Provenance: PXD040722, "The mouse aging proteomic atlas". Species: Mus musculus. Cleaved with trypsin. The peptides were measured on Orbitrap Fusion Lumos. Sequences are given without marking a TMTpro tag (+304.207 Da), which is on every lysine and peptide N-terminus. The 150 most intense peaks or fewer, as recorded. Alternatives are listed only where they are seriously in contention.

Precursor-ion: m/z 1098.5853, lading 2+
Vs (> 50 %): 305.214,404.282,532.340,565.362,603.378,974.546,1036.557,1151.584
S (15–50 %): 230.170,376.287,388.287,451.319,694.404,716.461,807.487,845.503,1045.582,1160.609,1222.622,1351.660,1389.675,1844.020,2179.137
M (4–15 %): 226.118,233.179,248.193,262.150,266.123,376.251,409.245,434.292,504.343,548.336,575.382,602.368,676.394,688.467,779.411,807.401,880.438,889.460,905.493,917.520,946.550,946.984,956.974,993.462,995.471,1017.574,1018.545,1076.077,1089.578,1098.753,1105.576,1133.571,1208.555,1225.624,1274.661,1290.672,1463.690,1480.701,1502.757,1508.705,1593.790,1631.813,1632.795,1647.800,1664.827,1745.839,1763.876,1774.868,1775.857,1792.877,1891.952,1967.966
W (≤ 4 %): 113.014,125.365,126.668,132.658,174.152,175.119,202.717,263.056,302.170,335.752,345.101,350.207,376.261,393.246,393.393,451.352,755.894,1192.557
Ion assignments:
| m/z | ion |
|---|---|
| 305.214 | cleaved tag |
| 345.101 | int. N[Deamidated]ND |
| 376.287 | a1 |
| 404.282 | b1 |
| 434.292 | y1-NH3 |
| 451.319 | y1 |
| 504.343 | a2 |
| 532.340 | b2 |
| 548.336 | y2-NH3 |
| 565.362 | y2 |
| 575.382 | a3 |
| 603.378 | b3 |
| 676.394 | y3-H2O |
| 688.467 | a4 |
| 694.404 | y3 |
| 716.461 | b4 |
| 807.487 | y4 |
| 845.503 | b5 |
| 905.493 | y5-NH3 |
| 946.550 | a6 |
| 974.546 | b6 |
| 1018.545 | y6-H2O |
| 1036.557 | y6 |
| 1045.582 | b7 |
| 1089.578 | precursor-H2O 2+ |
| 1133.571 | y7-H2O |
| 1151.584 | y7 |
| 1160.609 | b8 |
| 1222.622 | y8 |
| 1274.661 | b9 |
| 1351.660 | y9 |
| 1389.675 | b10 |
| 1463.690 | y10-NH3 |
| 1480.701 | y10 |
| 1502.757 | b11 |
| 1593.790 | y11 |
| 1631.813 | b12 |
| 1647.800 | y12-NH3 |
| 1664.827 | y12 |
| 1745.839 | b13 |
| 1774.868 | y13-H2O |
| 1775.857 | y13-NH3 |
| 1792.877 | y13 |
Ranked matches:
- VQALEEAN[Deamidated]NDLENK [near certain, 99%]
Mods: deamidation on N8
Molecular formula: C81[13C]14H156N20[15N]4O34
Calculated monoisotopic mass: 2195.1567 Da
Explained intensity: 77%
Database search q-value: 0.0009
From protein: Keratin, type I cytoskeletal 9 (KRT9, P35527)
Protein positions: 171-184
Neutral mass: 2195.156 Da
Order not shown by the fragments: none